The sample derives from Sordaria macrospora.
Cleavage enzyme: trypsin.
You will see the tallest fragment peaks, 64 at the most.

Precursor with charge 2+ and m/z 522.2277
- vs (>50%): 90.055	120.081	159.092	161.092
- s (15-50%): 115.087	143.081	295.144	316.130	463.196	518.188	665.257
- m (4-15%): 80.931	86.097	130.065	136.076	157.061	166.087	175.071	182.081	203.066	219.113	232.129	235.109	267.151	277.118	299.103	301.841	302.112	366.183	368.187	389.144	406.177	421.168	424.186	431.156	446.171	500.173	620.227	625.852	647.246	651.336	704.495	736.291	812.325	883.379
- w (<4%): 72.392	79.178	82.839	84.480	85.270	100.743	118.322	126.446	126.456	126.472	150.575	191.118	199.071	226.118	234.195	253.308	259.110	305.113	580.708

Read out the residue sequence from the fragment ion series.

With a charge of 2+, the precursor at m/z 522.2277 amounts to 1042.441 Da as a neutral molecule.

Start at 19.018 (water plus a proton) and follow the y series from the C-terminus:
y1 90.055: +71.037 = A
y2 161.092: +71.037 = A
y3 232.129: +71.037 = A
Delta mass, final y ion to intact peptide (MH+): 811.32 = residues not identified by this step

b series, read from the N-terminus, beginning at a proton (1.007):
b2 203.066: +202.059 = a mass that would fit A + M, or D + S
b3 389.144: +186.078 = W
b4 518.188: +129.044 = E
b5 665.257: +147.069 = F
b6 812.325: +147.068 = F
From the end of the b ladder to the whole peptide (MH+, less water): 213.11 = a mass that would fit G + R, or N + V

Reading, N- to C-terminus: (202.059 Da)WEFFAAA (unresolved stretches are given as masses).

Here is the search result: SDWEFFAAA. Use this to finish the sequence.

The gap of 202.059 is SD, calculated 202.059.
Peptide mass: 1042.440 Da (calculated).

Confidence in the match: 99%
Peaks accounted for: 90.055 y1, 120.081 immonium F, 143.081 y2-H2O, 159.092 immonium W, 161.092 y2, 175.071 a2, 191.118 internal FA-CO, 203.066 b2, 219.113 internal FA, 232.129 y3, 259.110 internal EF-H2O, 267.151 internal FF-CO, 277.118 internal EF, 295.144 internal FF, 302.112 internal DW, 316.130 internal WE, 366.183 internal FFA, 389.144 b3, 406.177 internal EFF-H2O, 424.186 internal EFF, 431.156 internal DWE, 463.196 internal WEF, 500.173 b4-H2O, 518.188 b4, 647.246 b5-H2O, 665.257 b5, 812.325 b6